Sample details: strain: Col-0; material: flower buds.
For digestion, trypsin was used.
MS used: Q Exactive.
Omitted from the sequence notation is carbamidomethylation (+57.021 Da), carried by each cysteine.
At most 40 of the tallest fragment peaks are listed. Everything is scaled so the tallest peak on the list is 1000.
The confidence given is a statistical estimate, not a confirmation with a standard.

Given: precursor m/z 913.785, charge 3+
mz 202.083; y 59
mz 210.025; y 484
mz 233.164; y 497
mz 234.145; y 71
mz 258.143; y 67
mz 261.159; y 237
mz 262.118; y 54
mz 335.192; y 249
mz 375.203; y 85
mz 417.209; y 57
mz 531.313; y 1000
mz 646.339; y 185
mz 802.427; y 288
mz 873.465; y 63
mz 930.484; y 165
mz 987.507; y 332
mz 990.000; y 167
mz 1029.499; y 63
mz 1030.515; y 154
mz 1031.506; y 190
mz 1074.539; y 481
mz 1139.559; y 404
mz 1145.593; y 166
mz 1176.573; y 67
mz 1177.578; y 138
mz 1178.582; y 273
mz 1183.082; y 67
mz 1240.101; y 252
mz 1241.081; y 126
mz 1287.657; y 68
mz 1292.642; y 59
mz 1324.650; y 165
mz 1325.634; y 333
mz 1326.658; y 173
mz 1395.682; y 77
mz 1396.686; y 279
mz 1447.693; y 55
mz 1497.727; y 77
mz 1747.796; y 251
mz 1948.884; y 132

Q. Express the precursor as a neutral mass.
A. It is 2738.333 Da, since (m/z − 1.00728) × 3 gives that value.

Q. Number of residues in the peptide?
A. The peptide is 27 residues long.

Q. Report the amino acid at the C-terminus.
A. Lysine (K)

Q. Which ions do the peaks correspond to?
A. 202.083 (int. NS); 233.164 (a2); 234.145 (y2); 258.143 (int. TGV); 261.159 (b2); 262.118 (int. FN); 335.192 (y3); 375.203 (b3); 531.313 (y5); 646.339 (y6); 802.427 (y8); 873.465 (y9); 930.484 (y10); 987.507 (y11); 990.000 (y20++); 1074.539 (y12); 1139.559 (y23++); 1183.082 (y24++); 1240.101 (y25++); 1287.657 (b12); 1292.642 (y14); 1447.693 (b13)

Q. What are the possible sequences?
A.
1. LFNSPSDLRTGVCFASGGAGVDPVTSK 99%